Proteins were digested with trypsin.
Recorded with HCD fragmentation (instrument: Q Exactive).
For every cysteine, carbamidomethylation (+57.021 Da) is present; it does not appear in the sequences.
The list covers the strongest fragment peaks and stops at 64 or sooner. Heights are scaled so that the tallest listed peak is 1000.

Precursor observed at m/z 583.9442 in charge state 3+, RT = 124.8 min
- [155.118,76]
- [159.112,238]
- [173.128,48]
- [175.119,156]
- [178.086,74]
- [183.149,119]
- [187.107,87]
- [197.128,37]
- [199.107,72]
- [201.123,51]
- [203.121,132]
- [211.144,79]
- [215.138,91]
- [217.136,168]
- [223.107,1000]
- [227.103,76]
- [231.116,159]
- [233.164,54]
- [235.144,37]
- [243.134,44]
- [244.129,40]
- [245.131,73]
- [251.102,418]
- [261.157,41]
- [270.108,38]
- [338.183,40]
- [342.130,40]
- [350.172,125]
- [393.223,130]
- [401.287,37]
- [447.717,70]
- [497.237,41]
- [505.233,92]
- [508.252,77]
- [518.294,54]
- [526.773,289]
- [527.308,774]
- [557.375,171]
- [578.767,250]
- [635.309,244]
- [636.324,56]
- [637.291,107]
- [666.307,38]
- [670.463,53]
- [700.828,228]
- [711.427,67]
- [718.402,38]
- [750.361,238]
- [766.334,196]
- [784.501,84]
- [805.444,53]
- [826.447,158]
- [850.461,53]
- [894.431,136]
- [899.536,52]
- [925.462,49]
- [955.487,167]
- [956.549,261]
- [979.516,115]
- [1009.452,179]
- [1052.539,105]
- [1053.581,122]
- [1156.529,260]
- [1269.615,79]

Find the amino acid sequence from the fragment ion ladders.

For the precursor at m/z 583.9442 in charge state 3+, the neutral mass is 1748.811 Da.

Starting from water plus a proton (19.018), the y series reads from the C-terminus:
y1 175.119: +156.101 = R
y3 393.223: +218.104 = tentatively A + F, order unknown
y4 508.252: +115.029 = D
y5 637.291: +129.039 = E
y6 766.334: +129.043 = E
y7 894.431: +128.097 = K
y8 1009.452: +115.021 = D
y9 1156.529: +147.077 = F
y10 1269.615: +113.086 = L/I
From: last y ion; to: whole peptide (MH+); difference: 480.20 = an unresolved gap

b series, N-terminal end first, starting from the mass of a proton (1.007):
b2 251.102: +250.095 = tentatively S + Y, order unknown
b3 350.172: +99.070 = V

The complement of y 1269.615 lies 131.04 from b 350.172: M

The steps fix [250.095 Da]VMLFDKEED[218.104 Da]R, where a mass stands for residues that they leave open. Mass does not tell L from I, so L stands for either.

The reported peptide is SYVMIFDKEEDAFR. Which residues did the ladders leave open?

SY weighs 250.095, for the gap of 250.095.
AF weighs 218.106, for the gap of 218.104.
The whole peptide comes to 1748.808 Da, against 1748.811 measured.

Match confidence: 0.99
Labelled peaks: y1 = 175.119; y3 = 393.223; y4 = 508.252; y5 = 637.291; y6 = 766.334; y7 = 894.431; y7^2 = 447.717; y8 = 1009.452; y8^2 = 505.233; y9 = 1156.529; y9^2 = 578.767; y10 = 1269.615; y10^2 = 635.309; y11^2 = 700.828; y12^2 = 750.361; b2 = 251.102; b3 = 350.172; a2 = 223.107; VM-CO internal = 203.121; MI-CO internal = 217.136; VM internal = 231.116; IF-CO internal = 233.164; DK internal = 244.129; MI internal = 245.131; IF internal = 261.157